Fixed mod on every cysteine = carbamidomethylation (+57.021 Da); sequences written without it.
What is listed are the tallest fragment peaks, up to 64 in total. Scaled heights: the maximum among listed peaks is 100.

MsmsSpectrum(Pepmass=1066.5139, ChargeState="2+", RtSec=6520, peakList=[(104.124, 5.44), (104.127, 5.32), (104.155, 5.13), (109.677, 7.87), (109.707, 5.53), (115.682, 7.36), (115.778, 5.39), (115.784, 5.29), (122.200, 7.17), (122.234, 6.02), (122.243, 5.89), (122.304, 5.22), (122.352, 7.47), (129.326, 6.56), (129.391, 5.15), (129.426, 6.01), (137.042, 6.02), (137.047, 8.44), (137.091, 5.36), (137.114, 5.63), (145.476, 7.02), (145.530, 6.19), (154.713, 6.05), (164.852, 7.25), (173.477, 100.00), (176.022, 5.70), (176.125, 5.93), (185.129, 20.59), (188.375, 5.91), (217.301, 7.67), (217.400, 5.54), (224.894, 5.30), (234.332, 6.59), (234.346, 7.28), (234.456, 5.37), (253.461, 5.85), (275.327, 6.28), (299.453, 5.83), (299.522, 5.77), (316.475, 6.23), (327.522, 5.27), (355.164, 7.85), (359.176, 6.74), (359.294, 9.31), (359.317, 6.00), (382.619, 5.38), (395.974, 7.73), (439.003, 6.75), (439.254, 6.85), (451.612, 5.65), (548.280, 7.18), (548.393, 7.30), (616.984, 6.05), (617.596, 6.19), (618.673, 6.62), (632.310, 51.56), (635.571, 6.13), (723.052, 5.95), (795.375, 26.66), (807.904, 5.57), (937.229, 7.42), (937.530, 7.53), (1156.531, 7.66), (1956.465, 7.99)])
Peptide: IALFSGCVQDFVYPEQMK
Estimated probability: 0.60
Other contenders: none of these (0.40)
Annotated peaks:
ion	m/z
y5	632.310
y6	795.375
y9	1156.531
b2	185.129

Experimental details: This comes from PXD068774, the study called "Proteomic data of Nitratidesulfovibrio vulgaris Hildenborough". The sample derives from Nitratidesulfovibrio vulgaris str. Hildenborough. Recorded for this sample: strain: Hildenborough DSM 644; material: whole cell pellet; treatment: no sulfamethoxazole; dose: 0 µM; medium: hydrogen, acetate, sulfate; time: day 31, late stationary phase; extract: tryptic digest of crude extract. Cleaved with trypsin. Acquired on Orbitrap Fusion with HCD.